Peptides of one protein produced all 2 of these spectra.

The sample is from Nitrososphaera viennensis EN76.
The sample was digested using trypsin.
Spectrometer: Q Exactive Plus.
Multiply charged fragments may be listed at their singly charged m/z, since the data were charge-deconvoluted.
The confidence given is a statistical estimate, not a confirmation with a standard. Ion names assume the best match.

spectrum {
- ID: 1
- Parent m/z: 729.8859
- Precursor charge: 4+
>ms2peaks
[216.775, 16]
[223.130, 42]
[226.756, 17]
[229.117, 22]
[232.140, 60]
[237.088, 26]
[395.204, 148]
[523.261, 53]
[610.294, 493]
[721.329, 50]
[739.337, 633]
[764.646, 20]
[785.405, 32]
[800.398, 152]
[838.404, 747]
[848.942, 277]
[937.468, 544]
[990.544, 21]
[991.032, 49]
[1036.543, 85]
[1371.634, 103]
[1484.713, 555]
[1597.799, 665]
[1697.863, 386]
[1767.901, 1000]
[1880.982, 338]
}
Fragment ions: internal-LD 229.117 | y2 232.140 | y3 395.204 | y4 523.261 | y5 610.294 | y6-H2O 721.329 | y6 739.337 | y7 838.404 | b15++ 848.942 | y8 937.468 | y9 1036.543 | b12 1371.634 | b13 1484.713 | b14 1597.799 | b16 1767.901 | b17 1880.982
Suggested sequence: VLDGHDVYRSDNLIVALVVVESQYGR (near certain)

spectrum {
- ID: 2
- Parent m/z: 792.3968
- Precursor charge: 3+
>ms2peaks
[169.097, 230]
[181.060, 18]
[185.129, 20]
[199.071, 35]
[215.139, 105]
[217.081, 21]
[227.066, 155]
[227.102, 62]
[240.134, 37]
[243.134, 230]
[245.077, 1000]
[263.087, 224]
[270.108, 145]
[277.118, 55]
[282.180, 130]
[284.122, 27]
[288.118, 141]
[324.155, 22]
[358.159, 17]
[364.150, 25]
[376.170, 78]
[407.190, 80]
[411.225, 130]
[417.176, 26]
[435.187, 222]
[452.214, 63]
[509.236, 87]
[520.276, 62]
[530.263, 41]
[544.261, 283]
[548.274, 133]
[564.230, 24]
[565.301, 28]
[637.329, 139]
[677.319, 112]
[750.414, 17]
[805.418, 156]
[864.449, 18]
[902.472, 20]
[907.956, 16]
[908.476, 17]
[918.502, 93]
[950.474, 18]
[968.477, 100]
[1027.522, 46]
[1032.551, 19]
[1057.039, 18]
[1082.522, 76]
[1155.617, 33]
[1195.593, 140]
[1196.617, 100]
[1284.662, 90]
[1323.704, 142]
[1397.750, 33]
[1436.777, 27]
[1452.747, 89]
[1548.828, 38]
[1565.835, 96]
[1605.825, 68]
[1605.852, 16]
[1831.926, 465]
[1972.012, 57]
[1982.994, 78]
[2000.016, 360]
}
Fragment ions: internal-PA 169.097 | internal-AI 185.129 | internal-SE-H2O 199.071 | internal-IE-CO 215.139 | internal-SE 217.081 | internal-PE 227.102 | internal-IE 243.134 | y2-H2O 245.077 | y2 263.087 | b3-H2O 270.108 | internal-EF 277.118 | internal-PAI 282.180 | internal-GPE 284.122 | b3 288.118 | internal-PEP 324.155 | y3-H2O 358.159 | internal-SEF 364.150 | y3 376.170 | a4 407.190 | internal-EPAI 411.225 | b4-H2O 417.176 | b4 435.187 | internal-PAGPE 452.214 | a5 520.276 | b5-H2O 530.263 | y5 544.261 | b5 548.274 | b6 677.319 | b7 805.418 | b17-NH3++ 907.956 | b8-H2O 950.474 | b8 968.477 | b20++ 1057.039 | b9 1082.522 | b10 1195.593 | b11 1323.704 | b14 1548.828 | b15 1605.825 | b17 1831.926 | a19 1972.012 | b19-NH3 1982.994 | b19 2000.016
Suggested sequence: ASEFIEKYNLKGPAGPEPAIED (near certain)

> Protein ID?
Uncharacterized protein (NVIE_020700, A0A060HME5).

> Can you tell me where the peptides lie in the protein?
VLDGHDVYRSDNLIVALVVVESQYGR (14-39), ASEFIEKYNLKGPAGPEPAIED (74-95).

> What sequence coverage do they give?
Together they cover 48 out of 95 residues (51%).